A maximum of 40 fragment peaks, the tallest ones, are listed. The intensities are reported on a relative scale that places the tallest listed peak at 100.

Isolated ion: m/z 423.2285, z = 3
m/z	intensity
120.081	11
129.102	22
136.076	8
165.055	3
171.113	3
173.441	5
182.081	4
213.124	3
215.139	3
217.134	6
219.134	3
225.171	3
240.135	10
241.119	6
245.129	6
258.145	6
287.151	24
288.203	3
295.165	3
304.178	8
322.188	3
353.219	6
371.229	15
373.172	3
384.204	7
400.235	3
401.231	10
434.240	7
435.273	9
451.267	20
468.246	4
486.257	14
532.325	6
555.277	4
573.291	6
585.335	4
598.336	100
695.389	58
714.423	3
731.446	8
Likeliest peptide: KELDSPFRLY - high
Precursor mass error: +2.2 ppm; Backbone bonds with an ion: 8 of 9; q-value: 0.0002; Protein match: Protein PHTF2 (PHTF2, Q8N3S3); Location: 737-746; Species: Homo sapiens; Residues whose order the peaks leave open: K1-E2
Fragment assignments: 120.081 = immonium F, 136.076 = immonium Y, 182.081 = y1, 217.134 = int. PF-CO, 240.135 = b2-H2O, 241.119 = b2-NH3, 245.129 = int. PF, 258.145 = b2, 287.151 = b5++, 295.165 = y2, 304.178 = int. FR, 353.219 = b3-H2O, 371.229 = b3, 401.231 = int. PFR, 434.240 = y3-NH3, 451.267 = y3, 468.246 = b4-H2O, 486.257 = b4, 555.277 = b5-H2O, 573.291 = b5, 598.336 = y4, 695.389 = y5

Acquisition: The sample was obtained from Homo sapiens. There was no protease digestion in this experiment. Spectrometer: Orbitrap Fusion.